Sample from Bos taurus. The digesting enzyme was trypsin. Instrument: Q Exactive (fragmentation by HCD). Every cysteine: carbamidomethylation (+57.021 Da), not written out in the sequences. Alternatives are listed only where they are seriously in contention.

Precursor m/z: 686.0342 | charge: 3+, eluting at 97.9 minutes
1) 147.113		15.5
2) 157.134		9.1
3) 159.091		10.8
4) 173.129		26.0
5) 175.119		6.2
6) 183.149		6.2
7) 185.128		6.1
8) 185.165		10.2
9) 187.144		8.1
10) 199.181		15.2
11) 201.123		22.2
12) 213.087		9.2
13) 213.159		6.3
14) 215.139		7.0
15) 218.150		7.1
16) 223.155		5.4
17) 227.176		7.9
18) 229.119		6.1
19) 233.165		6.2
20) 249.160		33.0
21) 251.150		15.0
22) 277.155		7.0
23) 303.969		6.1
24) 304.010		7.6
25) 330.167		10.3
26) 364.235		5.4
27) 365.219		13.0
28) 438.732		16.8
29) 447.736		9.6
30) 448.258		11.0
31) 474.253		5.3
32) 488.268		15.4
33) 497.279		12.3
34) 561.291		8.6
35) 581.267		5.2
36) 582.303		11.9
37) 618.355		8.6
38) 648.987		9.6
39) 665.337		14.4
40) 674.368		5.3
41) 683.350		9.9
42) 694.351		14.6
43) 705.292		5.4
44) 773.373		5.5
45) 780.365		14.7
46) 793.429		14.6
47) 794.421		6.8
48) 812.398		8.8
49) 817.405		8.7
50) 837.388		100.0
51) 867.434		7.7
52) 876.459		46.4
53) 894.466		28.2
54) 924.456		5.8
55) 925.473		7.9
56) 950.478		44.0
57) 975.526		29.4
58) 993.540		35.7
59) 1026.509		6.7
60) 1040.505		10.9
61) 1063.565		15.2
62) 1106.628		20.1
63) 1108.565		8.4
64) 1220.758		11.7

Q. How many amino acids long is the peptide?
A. 18 residues long.

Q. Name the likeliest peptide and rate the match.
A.
  LVHTNEVTVLLGDNWFAK	very high, 99%

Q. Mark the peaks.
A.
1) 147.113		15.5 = y1
2) 157.134		9.1 = unknown
3) 159.091		10.8 = immonium W
4) 173.129		26.0 = unknown
5) 175.119		6.2 = unknown
6) 183.149		6.2 = unknown
7) 185.128		6.1 = unknown
8) 185.165		10.2 = a2
9) 187.144		8.1 = unknown
10) 199.181		15.2 = LL-CO internal
11) 201.123		22.2 = y2-NH3
12) 213.087		9.2 = unknown
13) 213.159		6.3 = b2
14) 215.139		7.0 = unknown
15) 218.150		7.1 = y2
16) 223.155		5.4 = unknown
17) 227.176		7.9 = LL internal
18) 229.119		6.1 = EV internal
19) 233.165		6.2 = unknown
20) 249.160		33.0 = unknown
21) 251.150		15.0 = unknown
22) 277.155		7.0 = unknown
23) 303.969		6.1 = unknown
24) 304.010		7.6 = unknown
25) 330.167		10.3 = EVT internal
26) 364.235		5.4 = unknown
27) 365.219		13.0 = y3
28) 438.732		16.8 = b8-H2O²⁺
29) 447.736		9.6 = b8²⁺
30) 448.258		11.0 = unknown
31) 474.253		5.3 = unknown
32) 488.268		15.4 = b9-H2O²⁺
33) 497.279		12.3 = b9²⁺
34) 561.291		8.6 = unknown
35) 581.267		5.2 = unknown
36) 582.303		11.9 = unknown
37) 618.355		8.6 = unknown
38) 648.987		9.6 = unknown
39) 665.337		14.4 = y5
40) 674.368		5.3 = unknown
41) 683.350		9.9 = unknown
42) 694.351		14.6 = b6
43) 705.292		5.4 = unknown
44) 773.373		5.5 = unknown
45) 780.365		14.7 = y6
46) 793.429		14.6 = b7
47) 794.421		6.8 = y14-H2O²⁺
48) 812.398		8.8 = unknown
49) 817.405		8.7 = unknown
50) 837.388		100.0 = y7
51) 867.434		7.7 = unknown
52) 876.459		46.4 = b8-H2O
53) 894.466		28.2 = b8
54) 924.456		5.8 = unknown
55) 925.473		7.9 = unknown
56) 950.478		44.0 = y8
57) 975.526		29.4 = b9-H2O
58) 993.540		35.7 = b9
59) 1026.509		6.7 = unknown
60) 1040.505		10.9 = unknown
61) 1063.565		15.2 = y9
62) 1106.628		20.1 = b10
63) 1108.565		8.4 = unknown
64) 1220.758		11.7 = unknown

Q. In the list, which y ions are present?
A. y1, y2, y3, y5, y6, y7, y8 and y9.

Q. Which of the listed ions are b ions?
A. b2, b6, b7, b8, b9 and b10.

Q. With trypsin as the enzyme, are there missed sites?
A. No site was missed.